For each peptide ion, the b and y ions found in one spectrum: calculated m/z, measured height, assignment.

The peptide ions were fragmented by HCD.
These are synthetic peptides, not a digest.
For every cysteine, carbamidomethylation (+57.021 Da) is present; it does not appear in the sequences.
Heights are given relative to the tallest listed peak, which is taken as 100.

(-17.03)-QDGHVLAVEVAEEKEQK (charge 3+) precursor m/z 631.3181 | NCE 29
147.11 19 y1
266.66 3 y4^2
275.17 24 y2
317.15 3 b6^2
331.18 7 y5^2
352.67 13 b7^2
395.70 9 y6^2
402.21 11 b8^2
404.21 13 y3
421.15 39 b4
431.22 47 y7^2
466.73 20 b9^2
480.75 41 y8^2
516.26 12 b10^2
520.22 41 b5
532.31 19 y4
545.27 15 y9^2
551.78 5 b11^2
594.81 10 y10^2
616.30 2 b12^2
630.33 14 y11^2
633.30 53 b6
661.35 32 y5
686.87 22 y12^2
704.34 87 b7
736.40 14 y13^2
790.39 51 y6
803.40 61 b8
809.39 16 b15^2
861.43 82 y7
873.42 5 b16^2
932.45 100 b9
960.50 24 y8
1031.52 19 b10
1089.54 12 y9
1102.55 7 b11
1188.61 2 y10
1231.60 4 b12
1360.64 4 b13

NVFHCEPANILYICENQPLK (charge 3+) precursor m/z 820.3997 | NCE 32
147.11 18 y1
260.20 4 y2
357.25 58 y3
478.21 7 b8^2
535.23 54 b9^2
591.77 56 b10^2
599.35 6 y5
648.31 5 b11^2
728.39 18 y6
787.32 45 b6
888.42 100 y7
955.41 22 b8
1001.51 56 y8
1069.45 78 b9
1164.57 64 y9
1182.54 36 b10
1277.66 26 y10
1295.62 15 b11

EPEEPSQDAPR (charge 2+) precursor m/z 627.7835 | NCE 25
175.12 1 y1
227.10 2 b2
272.17 15 y2
343.21 9 y3
356.15 2 b3
385.69 29 y7^2
450.21 4 y8^2
458.24 10 y4
485.19 4 b4
514.74 2 y9^2
563.26 6 y10^2
586.29 6 y5
673.33 6 y6
770.38 100 y7
899.42 5 y8
1028.46 4 y9

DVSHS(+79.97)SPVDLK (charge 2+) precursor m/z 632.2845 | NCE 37
147.11 92 y1
215.10 13 b2
260.20 100 y2
375.22 25 y3
439.19 17 b4
474.29 5 y4
481.72 8 y8^2
525.24 15 y9^2
571.34 23 y5
658.38 19 y6
693.22 5 b6
790.28 14 b7
1004.37 20 b9

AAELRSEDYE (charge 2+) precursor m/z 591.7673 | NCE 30
143.08 28 b2
148.06 51 y1
272.12 11 b3
311.12 25 y2
385.21 1 b4
426.15 1 y3
436.71 6 b8^2
518.24 1 b9^2
520.73 2 y8^2
541.31 9 b5
628.34 2 b6
757.38 15 b7
798.33 12 y6
872.41 100 b8
911.41 19 y7
1035.47 36 b9
1040.45 26 y8
1111.49 5 y9

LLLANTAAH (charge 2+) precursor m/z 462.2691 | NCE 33
156.08 100 y1
227.11 25 y2
227.18 35 b2
298.15 8 y3
340.26 3 b3
399.20 6 y4
513.24 16 y5
584.28 29 y6
697.36 37 y7
810.45 9 y8

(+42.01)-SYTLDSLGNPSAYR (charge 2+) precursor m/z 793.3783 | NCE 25
175.12 5 y1
293.11 4 b2
338.18 7 y2
394.16 34 b3
409.22 7 y3
507.24 23 b4
593.30 58 y5
622.27 11 b5
707.35 22 y6
709.30 17 b6
764.37 100 y7
822.39 4 b7
877.45 18 y8
879.41 6 b8
964.48 21 y9
1079.51 47 y10
1192.60 11 y11
1293.64 3 y12

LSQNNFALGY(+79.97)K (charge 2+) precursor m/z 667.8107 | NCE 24
147.11 15 y1
201.12 19 b2
329.18 7 b3
390.14 13 y2
443.22 13 b4
447.16 96 y3
557.27 11 b5
560.25 54 y4
567.75 100 y9^2
611.27 82 y10^2
631.29 65 y5
704.34 6 b6
775.37 8 b7
778.35 44 y6
888.46 11 b8
892.40 35 y7
945.48 2 b9
1006.44 75 y8
1134.50 11 y9
1188.51 4 b10
1221.53 22 y10

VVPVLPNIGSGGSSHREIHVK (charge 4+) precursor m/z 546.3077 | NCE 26
147.11 7 y1
199.14 26 b2
246.18 3 y2
261.16 2 y6^3
383.24 2 y3
402.88 2 y11^3
431.89 8 y12^3
450.90 8 y13^3
488.60 4 y14^3
508.35 3 b5
519.95 7 b16^3
546.80 20 y9^2
558.96 10 y16^3
575.31 8 y10^2
596.66 13 y17^3
603.82 26 y11^2
647.34 44 y12^2
662.03 100 y19^3
675.85 96 y13^2
719.45 4 b7
732.39 7 y14^2
789.41 4 y15^2
837.94 63 y16^2
894.48 20 y17^2
944.01 3 y18^2

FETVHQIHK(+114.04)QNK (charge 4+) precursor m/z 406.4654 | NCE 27
147.11 8 y1
261.16 8 y2
277.12 18 b2
307.65 3 b5^2
316.18 2 y4^2
378.17 4 b3
382.88 30 y8^3
384.71 9 y5^2
389.21 5 y3
415.90 21 y9^3
441.25 9 y6^2
449.58 58 y10^3
492.60 48 y11^3
505.28 16 y7^2
573.81 100 y8^2
623.34 28 y9^2
631.35 20 y4
673.87 11 y10^2
681.85 3 b10^2
768.41 11 y5
881.50 6 y6
992.49 2 b8
1009.55 5 y7

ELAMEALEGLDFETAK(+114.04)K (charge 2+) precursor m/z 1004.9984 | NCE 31
147.11 7 y1
243.13 23 b2
314.17 49 b3
389.25 26 y2
445.21 16 b4
460.29 17 y3
561.34 29 y4
574.25 15 b5
645.29 32 b6
690.38 11 y5
758.38 13 b7
837.45 31 y6
848.42 6 y14^2
883.94 4 y15^2
887.42 5 b8
944.44 5 b9
952.47 43 y7
1065.56 20 y8
1122.58 100 y9
1251.62 67 y10
1364.71 41 y11
1435.74 35 y12
1564.79 17 y13
1695.83 5 y14